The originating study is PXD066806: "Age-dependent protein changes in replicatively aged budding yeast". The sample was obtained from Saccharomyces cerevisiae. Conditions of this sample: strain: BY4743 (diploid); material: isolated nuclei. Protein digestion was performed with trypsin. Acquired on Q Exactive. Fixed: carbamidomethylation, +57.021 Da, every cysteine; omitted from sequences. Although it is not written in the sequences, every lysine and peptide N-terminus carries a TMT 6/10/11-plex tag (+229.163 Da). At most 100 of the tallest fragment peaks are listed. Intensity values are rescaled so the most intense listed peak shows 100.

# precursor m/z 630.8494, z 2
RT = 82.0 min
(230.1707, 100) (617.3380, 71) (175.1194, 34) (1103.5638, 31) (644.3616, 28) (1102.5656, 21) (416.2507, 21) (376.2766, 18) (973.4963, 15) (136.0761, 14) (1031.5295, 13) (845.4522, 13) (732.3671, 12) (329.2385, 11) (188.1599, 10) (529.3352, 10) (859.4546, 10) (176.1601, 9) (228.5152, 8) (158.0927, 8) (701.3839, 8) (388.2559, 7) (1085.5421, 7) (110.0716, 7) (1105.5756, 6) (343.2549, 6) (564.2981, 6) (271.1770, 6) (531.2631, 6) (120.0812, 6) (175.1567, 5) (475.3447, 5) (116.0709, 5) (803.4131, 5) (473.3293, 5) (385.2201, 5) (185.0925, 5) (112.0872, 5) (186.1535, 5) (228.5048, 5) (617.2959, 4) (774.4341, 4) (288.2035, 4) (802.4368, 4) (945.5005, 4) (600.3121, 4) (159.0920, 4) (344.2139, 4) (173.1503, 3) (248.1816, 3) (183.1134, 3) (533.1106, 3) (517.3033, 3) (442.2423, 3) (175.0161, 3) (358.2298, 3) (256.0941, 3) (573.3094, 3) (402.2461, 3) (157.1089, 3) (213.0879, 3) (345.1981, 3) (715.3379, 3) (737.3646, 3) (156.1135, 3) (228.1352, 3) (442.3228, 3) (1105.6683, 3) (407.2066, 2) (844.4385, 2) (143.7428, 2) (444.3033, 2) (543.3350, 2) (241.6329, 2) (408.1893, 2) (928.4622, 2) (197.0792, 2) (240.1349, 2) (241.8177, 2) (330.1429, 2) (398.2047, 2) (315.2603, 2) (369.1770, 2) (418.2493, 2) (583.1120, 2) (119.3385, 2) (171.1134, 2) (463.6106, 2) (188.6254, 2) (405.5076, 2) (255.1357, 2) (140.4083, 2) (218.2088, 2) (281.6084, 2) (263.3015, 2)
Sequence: WIDGTGNLR, probability 0.99
Mods: only the fixed ones | Chemical formula: C53[13C]4H90N15[15N]O16 | Calculated mass: 1259.6825 Da | Matched intensity: 54% | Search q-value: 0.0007 | Precursor neutral mass: 1259.684 Da | Specificity: one end was not made by the enzyme | Order not shown by the fragments: none
Peak identities:
112.0872: imm. R-NH3
157.1089: y1-H2O
158.0927: y1-NH3
159.0920: imm. W
175.1194: y1
230.1707: tag ion
271.1770: y2-NH3
288.2035: y2
330.1429: int(GTGN)
385.2201: y3-NH3
388.2559: a1
402.2461: y3
416.2507: b1
442.2423: y4-NH3
529.3352: b2
600.3121: y6-NH3
617.3380: y6
644.3616: b3
701.3839: b4
715.3379: y7-NH3
732.3671: y7
774.4341: a5
802.4368: b5
845.4522: y8
859.4546: b6
945.5005: a7
973.4963: b7